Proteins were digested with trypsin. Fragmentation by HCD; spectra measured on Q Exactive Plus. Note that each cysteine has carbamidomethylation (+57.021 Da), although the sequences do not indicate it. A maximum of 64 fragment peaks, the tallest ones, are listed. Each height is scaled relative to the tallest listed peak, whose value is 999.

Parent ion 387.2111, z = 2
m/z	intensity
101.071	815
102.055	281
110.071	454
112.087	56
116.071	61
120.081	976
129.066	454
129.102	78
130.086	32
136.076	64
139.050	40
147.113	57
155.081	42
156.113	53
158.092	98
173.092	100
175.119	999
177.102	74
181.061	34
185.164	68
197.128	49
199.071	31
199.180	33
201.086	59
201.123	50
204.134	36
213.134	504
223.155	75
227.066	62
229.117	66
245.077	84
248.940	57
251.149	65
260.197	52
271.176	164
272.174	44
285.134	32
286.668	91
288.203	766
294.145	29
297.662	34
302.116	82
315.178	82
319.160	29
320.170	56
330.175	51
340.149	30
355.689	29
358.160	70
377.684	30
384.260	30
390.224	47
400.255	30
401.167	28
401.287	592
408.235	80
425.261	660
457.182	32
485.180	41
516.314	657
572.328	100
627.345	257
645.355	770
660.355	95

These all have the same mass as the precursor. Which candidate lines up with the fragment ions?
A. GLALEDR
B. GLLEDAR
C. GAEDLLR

It's C: GAEDLLR. Per candidate, the matched b and y ions number 1 for A, 1 for B and 6 for C.

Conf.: confident, 99%
Peak assignments: 101.071 is a_2; 102.055 is imm. E; 112.087 is imm. R-NH3; 129.066 is b_2; 158.092 is y_1-NH3; 173.092 is int(AE-CO); 175.119 is y_1; 201.086 is int(AE); 201.123 is int(DL-CO); 227.066 is int(ED-H2O); 229.117 is int(DL); 245.077 is int(ED); 271.176 is y_2-NH3; 288.203 is y_2; 340.149 is int(EDL-H2O); 358.160 is int(EDL); 384.260 is y_3-NH3; 401.287 is y_3; 516.314 is y_4; 627.345 is y_5-H2O; 645.355 is y_5